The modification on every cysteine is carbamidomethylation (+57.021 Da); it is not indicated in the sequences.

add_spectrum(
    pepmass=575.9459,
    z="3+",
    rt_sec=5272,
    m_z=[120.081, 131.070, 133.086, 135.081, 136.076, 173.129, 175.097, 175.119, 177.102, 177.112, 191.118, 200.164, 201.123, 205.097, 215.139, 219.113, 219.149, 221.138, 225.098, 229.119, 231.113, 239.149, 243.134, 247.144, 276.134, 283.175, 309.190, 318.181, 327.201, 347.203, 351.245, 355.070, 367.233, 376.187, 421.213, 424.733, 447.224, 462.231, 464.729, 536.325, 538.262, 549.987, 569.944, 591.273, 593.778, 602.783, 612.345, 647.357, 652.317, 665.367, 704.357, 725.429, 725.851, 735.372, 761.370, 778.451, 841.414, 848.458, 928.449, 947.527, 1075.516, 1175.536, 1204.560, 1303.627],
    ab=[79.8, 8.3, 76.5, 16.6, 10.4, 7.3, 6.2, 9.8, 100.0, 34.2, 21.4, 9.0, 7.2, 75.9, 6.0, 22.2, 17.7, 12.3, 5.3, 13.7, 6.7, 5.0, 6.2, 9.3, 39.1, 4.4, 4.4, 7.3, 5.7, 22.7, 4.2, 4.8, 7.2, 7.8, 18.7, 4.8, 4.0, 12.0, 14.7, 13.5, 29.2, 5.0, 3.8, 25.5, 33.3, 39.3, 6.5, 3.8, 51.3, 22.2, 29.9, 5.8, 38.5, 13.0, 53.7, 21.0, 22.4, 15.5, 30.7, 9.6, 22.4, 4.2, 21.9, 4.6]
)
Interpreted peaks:
175.119 y1 +R
347.203 y3 +AT
462.231 y4 +D
591.273 y5 +Q[+0.9840]
704.357 y6 +L
841.414 y7 +H
421.213 y7(2+)
928.449 y8 +S
464.729 y8(2+)
1075.516 y9 +F
538.262 y9(2+)
1204.560 y10 +E
602.783 y10(2+)
1303.627 y11 +V
652.317 y11(2+)
725.851 y12(2+) +F
761.370 y13(2+) +A
205.097 b2 +GF
276.134 b3 +A
593.778 y10-H2O(2+)
177.102 a2
569.944 p-H2O(3+)
191.118 internal FA-CO
201.123 internal VE-CO
215.139 internal LQ[+0.9840]-CO
219.113 internal FA
219.149 internal FV-CO
225.098 internal SH
229.119 internal VE
243.134 internal LQ[+0.9840]
247.144 internal FV
318.181 internal AFV
376.187 internal FVE
447.224 internal AFVE
120.081 immonium F
Ranked matches:
* GFAFVEFSHLQ[+0.9840]DATR: firm
Molecular formula: C79H112N20O24
Cleavages seen: 12 of 14
Protein match: RNA-binding protein 10 (RBM10, P98175)
Protein positions: 172-186
Organism: Homo sapiens
Observed mass: 1724.816 Da
Order taken from the database: G1-F2, A13-T14

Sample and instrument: Derived from Homo sapiens. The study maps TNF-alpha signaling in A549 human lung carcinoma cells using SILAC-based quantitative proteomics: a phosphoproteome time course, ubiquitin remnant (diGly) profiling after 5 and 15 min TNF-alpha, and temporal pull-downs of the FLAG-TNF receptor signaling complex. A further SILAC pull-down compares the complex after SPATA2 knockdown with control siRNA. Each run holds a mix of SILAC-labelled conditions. Experimental condition: strain: A549; material: cells; treatment: TNF-alpha; extract: FLAG-TNF receptor complex pull-down, in-gel digestion; method: SILAC labelling; fraction: 2. The peptides result from digestion with trypsin. Fragmentation was done with HCD.